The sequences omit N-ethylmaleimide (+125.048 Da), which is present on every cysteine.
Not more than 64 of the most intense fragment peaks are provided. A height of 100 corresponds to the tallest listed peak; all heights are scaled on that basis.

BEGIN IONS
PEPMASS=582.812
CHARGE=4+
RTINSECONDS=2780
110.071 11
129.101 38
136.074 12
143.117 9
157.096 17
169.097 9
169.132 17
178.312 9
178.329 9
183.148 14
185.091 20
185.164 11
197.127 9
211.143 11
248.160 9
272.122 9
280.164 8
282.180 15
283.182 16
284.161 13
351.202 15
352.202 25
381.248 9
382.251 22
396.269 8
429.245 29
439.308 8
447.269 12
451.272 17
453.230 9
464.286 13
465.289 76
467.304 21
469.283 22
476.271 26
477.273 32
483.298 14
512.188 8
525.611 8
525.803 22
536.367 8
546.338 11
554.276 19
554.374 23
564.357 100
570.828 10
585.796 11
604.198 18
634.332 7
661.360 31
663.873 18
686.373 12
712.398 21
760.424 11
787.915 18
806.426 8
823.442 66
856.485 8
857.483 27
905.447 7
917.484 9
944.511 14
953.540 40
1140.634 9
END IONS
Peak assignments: y4 (447.269), y5 (546.338), y6 (661.360), y7 (760.424), y8 (857.483), y8++ (429.245), y9 (944.511), y11 (1140.634), y11++ (570.828), y13++ (663.873), y14++ (712.398), y20+++ (686.373), b2 (185.091), b3 (272.122), b9 (905.447), b9++ (453.230), y1-H2O (129.101), b12-H2O++ (585.796), b13-H2O++ (634.332), a2 (157.096), internal-PVS (284.161), Imm-H (110.071)
First choice: SPSPISQHAPVSPVSPVDVSGRK
Assignment confidence: 99%
PTMs: none | Elemental formula: C101H166N30O33 | Monoisotopic mass: 2327.2234 Da | Bond coverage: 11 of 22 | Source protein: FGENESH: predicted gene_10.166 protein (FGENESH: predicted gene_10.166, A0A0K3CKJ8) | Organism: Rhodotorula toruloides

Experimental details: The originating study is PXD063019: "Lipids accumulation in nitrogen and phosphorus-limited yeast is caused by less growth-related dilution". Organisms in this study: Yarrowia lipolytica and Rhodotorula toruloides. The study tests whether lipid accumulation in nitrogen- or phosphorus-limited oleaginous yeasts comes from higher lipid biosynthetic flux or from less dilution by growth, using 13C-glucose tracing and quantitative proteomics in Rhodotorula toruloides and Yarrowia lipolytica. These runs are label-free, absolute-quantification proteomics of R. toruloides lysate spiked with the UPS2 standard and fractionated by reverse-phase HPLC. Sample conditions: strain: IFO0880; material: cells; method: label-free data-dependent acquisition, Orbitrap Fusion Lumos. The proteins underwent trypsin digestion. Fragmented by HCD.